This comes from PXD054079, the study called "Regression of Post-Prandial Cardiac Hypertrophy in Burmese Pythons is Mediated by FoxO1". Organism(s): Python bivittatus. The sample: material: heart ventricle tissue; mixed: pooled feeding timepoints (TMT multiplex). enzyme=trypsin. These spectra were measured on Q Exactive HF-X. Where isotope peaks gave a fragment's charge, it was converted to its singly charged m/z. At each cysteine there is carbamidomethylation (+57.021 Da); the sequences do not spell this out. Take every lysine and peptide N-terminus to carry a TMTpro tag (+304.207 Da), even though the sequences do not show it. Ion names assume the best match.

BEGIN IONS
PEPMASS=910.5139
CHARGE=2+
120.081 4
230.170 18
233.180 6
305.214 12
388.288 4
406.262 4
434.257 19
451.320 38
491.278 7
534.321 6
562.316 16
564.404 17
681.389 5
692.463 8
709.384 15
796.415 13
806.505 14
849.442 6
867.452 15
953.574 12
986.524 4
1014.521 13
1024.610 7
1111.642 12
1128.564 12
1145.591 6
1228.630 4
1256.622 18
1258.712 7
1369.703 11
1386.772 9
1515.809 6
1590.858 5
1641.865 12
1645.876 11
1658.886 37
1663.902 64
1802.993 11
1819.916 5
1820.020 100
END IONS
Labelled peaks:
451.32  y_1 +K
564.40  y_2 +L
692.46  y_3 +Q
806.51  y_4 +N
953.57  y_5 +F
1024.61  y_6 +A
1111.64  y_7 +S
1258.71  y_8 +F
1386.77  y_10 +GA
434.26  b_1 +E
491.28  b_2 +G
562.32  b_3 +A
709.38  b_4 +F
796.42  b_5 +S
867.45  b_6 +A
1014.52  b_7 +F
1128.56  b_8 +N
1256.62  b_9 +Q
1369.70  b_10 +L
849.44  b_6-H2O
406.26  a_1
534.32  a_3
681.39  a_4
986.52  a_7
1228.63  a_9
1820.02  precursor
120.08  imm. F
305.21  intact tag
Candidates, best first: {"EGAFSAFNQLK": "99%"}
Bonds covered: 10 of 10; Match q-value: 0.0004; Neutral mass: 1819.013 Da